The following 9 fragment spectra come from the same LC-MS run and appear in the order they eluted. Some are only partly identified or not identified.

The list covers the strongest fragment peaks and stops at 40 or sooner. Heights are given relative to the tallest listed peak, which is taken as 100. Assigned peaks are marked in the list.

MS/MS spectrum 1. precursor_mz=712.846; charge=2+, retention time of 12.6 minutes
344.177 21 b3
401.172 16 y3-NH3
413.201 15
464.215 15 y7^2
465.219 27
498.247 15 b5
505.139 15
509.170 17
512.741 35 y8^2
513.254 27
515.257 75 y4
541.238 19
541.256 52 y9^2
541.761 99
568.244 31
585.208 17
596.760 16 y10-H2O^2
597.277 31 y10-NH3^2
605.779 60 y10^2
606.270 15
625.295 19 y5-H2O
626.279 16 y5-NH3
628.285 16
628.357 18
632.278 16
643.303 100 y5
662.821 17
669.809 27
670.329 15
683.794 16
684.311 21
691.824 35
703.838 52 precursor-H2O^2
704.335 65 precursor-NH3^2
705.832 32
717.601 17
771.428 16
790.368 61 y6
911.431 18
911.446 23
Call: TLEGPHFQPNER
Est. probability: 90%
Theoretical neutral mass: 1423.6844 Da
Neutral mass: 1423.677 Da

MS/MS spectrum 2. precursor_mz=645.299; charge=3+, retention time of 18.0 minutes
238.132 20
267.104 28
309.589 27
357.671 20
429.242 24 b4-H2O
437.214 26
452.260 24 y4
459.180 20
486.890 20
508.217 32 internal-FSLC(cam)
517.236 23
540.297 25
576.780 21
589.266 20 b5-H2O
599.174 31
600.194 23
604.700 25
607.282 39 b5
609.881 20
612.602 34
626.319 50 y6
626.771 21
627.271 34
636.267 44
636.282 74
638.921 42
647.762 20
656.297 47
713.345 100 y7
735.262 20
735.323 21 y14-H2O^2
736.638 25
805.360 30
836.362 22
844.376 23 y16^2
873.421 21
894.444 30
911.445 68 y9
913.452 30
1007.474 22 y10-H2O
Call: VFSLC(cam)NTSNPTSSSPAHK
Est. probability: 90%
Theoretical neutral mass: 1932.9000 Da
Neutral mass: 1932.875 Da

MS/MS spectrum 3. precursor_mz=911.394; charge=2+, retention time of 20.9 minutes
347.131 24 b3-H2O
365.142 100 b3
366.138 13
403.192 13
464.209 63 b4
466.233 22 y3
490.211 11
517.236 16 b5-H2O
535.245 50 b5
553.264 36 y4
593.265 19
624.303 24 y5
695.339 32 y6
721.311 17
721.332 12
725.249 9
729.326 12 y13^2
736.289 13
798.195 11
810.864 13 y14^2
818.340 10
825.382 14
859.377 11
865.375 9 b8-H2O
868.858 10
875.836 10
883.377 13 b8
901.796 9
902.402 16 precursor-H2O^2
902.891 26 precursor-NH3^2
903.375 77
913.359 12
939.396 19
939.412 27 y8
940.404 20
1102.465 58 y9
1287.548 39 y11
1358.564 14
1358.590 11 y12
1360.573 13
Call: NSYVAGQYDEAASYQR
Est. probability: 99%
Theoretical neutral mass: 1820.7966 Da
Neutral mass: 1820.773 Da

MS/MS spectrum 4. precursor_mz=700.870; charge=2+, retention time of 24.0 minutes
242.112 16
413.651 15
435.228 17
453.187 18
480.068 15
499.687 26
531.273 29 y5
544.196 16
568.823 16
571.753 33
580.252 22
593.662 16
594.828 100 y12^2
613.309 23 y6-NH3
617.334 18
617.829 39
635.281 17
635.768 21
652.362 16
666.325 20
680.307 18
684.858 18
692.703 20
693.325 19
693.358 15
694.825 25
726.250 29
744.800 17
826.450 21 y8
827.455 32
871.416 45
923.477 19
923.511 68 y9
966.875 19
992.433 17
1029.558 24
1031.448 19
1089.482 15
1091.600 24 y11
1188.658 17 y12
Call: DPPPAPPVVPASEK
Est. probability: 90%
Theoretical neutral mass: 1399.7347 Da
Neutral mass: 1399.725 Da

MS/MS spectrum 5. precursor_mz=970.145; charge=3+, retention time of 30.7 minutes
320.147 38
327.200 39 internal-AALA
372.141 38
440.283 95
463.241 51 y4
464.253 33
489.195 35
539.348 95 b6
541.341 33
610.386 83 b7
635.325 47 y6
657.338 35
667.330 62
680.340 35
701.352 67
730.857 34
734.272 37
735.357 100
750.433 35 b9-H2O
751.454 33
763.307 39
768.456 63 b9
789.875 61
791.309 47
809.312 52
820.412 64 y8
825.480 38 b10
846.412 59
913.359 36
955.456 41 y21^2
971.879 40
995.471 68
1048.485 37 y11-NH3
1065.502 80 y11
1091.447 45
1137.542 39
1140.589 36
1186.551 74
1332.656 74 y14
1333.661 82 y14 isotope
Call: VLAALAASAGSSSASSSSAPVAASSGQATTQSK
Est. probability: 90%
Theoretical neutral mass: 2907.4421 Da
Neutral mass: 2907.413 Da

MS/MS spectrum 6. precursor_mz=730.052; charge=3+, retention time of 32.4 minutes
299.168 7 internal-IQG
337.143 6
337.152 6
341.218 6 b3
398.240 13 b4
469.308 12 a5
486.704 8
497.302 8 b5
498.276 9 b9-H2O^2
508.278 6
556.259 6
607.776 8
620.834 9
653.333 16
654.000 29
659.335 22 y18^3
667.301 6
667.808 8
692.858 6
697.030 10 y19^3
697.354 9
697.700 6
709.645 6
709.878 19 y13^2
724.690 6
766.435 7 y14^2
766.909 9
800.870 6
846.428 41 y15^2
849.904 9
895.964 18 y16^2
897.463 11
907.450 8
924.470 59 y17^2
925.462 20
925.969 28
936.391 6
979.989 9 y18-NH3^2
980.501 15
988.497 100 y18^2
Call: VIQGVC(cam)LSRPETTETTGVIK
Est. probability: 90%
Theoretical neutral mass: 2187.1569 Da
Neutral mass: 2187.134 Da

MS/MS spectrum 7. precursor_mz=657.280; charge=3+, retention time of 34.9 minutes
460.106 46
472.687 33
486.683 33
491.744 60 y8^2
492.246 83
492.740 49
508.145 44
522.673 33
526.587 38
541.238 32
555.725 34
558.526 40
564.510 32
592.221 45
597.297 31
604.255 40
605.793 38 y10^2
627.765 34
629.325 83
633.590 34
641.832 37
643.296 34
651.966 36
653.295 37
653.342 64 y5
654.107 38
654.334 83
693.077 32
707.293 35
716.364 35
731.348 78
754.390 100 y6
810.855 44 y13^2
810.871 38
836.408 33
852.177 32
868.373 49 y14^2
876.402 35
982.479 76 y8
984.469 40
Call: FSDC(cam)SYIDPMTHNLNR
Est. probability: 90%
Theoretical neutral mass: 1968.8458 Da
Neutral mass: 1968.818 Da

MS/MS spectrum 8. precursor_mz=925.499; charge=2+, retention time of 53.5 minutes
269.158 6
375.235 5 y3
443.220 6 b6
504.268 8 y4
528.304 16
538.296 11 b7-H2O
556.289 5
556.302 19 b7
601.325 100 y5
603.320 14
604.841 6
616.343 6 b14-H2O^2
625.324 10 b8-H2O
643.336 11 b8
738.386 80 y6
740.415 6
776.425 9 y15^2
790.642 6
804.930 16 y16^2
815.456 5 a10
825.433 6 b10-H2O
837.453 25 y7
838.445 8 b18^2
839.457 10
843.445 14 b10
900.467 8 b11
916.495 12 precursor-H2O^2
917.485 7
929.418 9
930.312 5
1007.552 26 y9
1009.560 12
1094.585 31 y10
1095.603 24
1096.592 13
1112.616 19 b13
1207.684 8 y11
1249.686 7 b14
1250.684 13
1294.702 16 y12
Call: AGLGSGLSLSGIVHPELSR
Est. probability: 50%
Next best: AGLGSGLSLSGLVHPELSR (50%)
Mass alone cannot separate the I and L versions.
Neutral mass: 1848.983 Da

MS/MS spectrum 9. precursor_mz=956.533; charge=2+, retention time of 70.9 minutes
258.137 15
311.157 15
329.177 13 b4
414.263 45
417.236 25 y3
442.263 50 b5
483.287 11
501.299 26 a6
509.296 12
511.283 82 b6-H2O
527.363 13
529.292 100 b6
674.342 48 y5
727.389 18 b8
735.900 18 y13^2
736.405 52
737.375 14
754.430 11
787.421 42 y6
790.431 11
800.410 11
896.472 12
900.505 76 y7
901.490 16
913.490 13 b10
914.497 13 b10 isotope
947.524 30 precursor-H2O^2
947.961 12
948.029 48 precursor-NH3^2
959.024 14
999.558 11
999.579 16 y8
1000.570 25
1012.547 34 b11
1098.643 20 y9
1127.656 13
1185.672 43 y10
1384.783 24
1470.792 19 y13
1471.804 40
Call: LGTGLSPTSVVLLQELER
Est. probability: 50%
Next best: LGTGISPTSVVLLQELER (50%)
Mass alone cannot separate the I and L versions.
Neutral mass: 1911.051 Da

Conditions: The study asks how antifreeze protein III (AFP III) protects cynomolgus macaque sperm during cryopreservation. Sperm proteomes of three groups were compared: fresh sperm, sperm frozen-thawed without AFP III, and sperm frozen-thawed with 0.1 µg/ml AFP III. Experimental condition: organism: Macaca fascicularis; material: sperm. Cleaved with trypsin. Measurements were performed with timsTOF Pro as the instrument.